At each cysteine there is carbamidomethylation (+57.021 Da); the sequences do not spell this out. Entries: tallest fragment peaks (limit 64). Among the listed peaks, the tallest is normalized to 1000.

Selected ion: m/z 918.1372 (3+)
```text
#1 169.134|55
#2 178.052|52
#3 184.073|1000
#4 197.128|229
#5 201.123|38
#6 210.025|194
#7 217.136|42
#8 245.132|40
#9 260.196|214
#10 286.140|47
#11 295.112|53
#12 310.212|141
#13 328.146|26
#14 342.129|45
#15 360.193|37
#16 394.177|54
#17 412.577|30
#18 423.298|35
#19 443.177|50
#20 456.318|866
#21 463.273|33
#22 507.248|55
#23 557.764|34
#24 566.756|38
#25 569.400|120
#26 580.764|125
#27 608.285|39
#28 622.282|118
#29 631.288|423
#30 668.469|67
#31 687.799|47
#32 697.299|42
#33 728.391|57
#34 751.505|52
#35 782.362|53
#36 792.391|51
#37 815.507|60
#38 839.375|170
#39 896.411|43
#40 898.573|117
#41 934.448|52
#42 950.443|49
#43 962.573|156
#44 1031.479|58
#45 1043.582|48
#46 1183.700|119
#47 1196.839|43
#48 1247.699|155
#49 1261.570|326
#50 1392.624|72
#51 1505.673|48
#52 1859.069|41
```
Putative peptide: TPEDIRDGFTEMLGDLFM[Oxidation]VLPVIK - secure, 99%
PTMs: oxidation on M18
Molecular formula: C124H198N28O38S2
Monoisotopic mass: 2751.3863 Da
Explained intensity: 64%
Bonds covered: 12 of 23
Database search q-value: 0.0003
Precursor neutral mass: 2751.390 Da
Interpreted peaks: [(260.196, "y2"), (456.318, "y4"), (569.400, "y5"), (668.469, "y6"), (815.507, "y7"), (962.573, "y8"), (1247.699, "y11"), (328.146, "b3"), (443.177, "b4"), (1031.479, "b9"), (1261.570, "b11"), (631.288, "b11(2+)"), (839.375, "b15(2+)"), (751.505, "y7-64"), (898.573, "y8-64"), (1183.700, "y11-64"), (557.764, "b10-18(2+)"), (622.282, "b11-18(2+)"), (687.799, "b12-18(2+)"), (169.134, "int. PV-28"), (197.128, "int. PV"), (217.136, "int. ML-28"), (245.132, "int. ML"), (286.140, "int. LGD"), (295.112, "int. FM[Oxidation]"), (310.212, "int. VLP"), (342.129, "int. PED"), (360.193, "int. M[Oxidation]VL"), (394.177, "int. FM[Oxidation]V"), (423.298, "int. LPVI")]

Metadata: Taxon: Salmo salar. Sample conditions: material: blood plasma. Proteins were proteolysed with trypsin. Note that the instrument was Q Exactive.